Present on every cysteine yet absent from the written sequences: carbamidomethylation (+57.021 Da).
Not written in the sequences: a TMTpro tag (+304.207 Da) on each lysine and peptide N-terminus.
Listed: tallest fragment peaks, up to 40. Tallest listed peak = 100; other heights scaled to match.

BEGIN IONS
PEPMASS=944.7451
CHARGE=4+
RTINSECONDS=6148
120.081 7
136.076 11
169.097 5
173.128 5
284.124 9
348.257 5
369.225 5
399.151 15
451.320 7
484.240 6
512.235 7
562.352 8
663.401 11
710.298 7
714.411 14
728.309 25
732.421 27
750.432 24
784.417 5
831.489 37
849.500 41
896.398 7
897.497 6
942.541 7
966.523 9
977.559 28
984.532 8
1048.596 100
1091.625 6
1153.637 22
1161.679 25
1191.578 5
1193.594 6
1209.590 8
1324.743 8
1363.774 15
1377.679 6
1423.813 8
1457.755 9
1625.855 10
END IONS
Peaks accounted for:
- 732.421: y7
- 1457.755: y14
- 1625.855: y16 +PA
- 562.352: b3 +GSI
- 663.401: b4 +T
- 750.432: b5 +S
- 849.500: b6 +V
- 977.559: b7 +Q
- 1048.596: b8 +A
- 1161.679: b9 +I
- 1324.743: b10 +Y
- 1423.813: b11 +V
- 714.411: y7-H2O
- 831.489: b6-H2O
- 169.097: internal-PA
- 284.124: internal-PAD
- 399.151: internal-PADD
- 512.235: internal-PADDL
- 120.081: F immonium
- 136.076: Y immonium
Top hit: GSITSVQAIYVPADDLTDPAPATTFAHLDATTVL
ID confidence: good, 90%
Elemental formula: C163[13C]7H268N38[15N]2O56
Monoisotopic mass: 3774.9528 Da
Peptide ends: one end was not made by the enzyme
Residues whose order the peaks leave open: G1-I3, P12-D18, P19-A20, P21-H27, L28-L34

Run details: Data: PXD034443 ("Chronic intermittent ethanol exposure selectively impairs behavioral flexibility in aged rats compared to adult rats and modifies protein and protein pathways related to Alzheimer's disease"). The material is from Rattus norvegicus. Proteins were cut into peptides with trypsin. Source instrument: Q Exactive HF.